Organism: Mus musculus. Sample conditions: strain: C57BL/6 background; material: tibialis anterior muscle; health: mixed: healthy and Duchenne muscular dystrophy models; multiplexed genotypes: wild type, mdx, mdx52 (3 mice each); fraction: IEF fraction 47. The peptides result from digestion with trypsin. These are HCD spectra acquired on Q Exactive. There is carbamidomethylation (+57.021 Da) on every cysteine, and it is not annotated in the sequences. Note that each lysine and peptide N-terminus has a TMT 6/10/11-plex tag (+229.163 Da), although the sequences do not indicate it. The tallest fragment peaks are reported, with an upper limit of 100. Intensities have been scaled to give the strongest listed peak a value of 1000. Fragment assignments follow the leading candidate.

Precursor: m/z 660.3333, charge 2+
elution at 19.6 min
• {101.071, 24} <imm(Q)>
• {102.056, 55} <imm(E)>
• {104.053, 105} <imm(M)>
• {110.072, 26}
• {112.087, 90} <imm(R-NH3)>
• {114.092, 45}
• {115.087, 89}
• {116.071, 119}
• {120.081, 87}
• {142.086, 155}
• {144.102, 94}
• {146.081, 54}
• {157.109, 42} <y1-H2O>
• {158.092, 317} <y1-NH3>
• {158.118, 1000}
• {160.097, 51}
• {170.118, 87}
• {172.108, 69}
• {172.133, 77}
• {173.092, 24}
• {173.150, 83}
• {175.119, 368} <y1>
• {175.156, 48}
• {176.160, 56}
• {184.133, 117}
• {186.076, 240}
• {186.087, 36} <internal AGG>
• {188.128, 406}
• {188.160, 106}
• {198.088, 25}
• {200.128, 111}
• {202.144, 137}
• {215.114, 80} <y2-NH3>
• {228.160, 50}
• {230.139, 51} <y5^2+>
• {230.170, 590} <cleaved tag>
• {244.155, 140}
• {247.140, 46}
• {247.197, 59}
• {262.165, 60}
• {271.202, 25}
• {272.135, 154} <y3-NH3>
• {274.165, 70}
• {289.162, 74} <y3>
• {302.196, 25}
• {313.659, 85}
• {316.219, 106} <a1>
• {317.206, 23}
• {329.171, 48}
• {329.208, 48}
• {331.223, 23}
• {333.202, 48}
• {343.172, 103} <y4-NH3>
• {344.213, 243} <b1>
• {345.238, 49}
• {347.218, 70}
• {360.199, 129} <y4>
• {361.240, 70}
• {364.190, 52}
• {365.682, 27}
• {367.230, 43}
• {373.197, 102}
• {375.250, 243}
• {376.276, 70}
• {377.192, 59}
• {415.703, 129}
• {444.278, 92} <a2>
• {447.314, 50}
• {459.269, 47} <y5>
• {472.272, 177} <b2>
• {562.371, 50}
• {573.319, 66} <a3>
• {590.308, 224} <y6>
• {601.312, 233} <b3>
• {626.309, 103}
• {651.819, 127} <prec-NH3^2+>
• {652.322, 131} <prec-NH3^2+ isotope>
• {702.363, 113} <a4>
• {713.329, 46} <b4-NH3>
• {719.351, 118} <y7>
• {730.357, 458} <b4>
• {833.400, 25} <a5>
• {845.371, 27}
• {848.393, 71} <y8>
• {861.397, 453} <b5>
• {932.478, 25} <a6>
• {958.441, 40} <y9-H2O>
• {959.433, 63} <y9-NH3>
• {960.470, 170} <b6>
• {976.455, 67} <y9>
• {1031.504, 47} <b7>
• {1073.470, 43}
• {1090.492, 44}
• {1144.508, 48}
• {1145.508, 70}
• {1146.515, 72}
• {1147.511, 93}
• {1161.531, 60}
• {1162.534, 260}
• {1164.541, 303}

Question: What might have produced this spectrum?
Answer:
  NQEEMVAGGR (99%)

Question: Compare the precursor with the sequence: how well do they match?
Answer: +1.4 ppm, based on a calculated m/z of 660.3324.

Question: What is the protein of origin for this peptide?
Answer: Obscurin (Obscn, A2AAJ9), residues 454 to 463.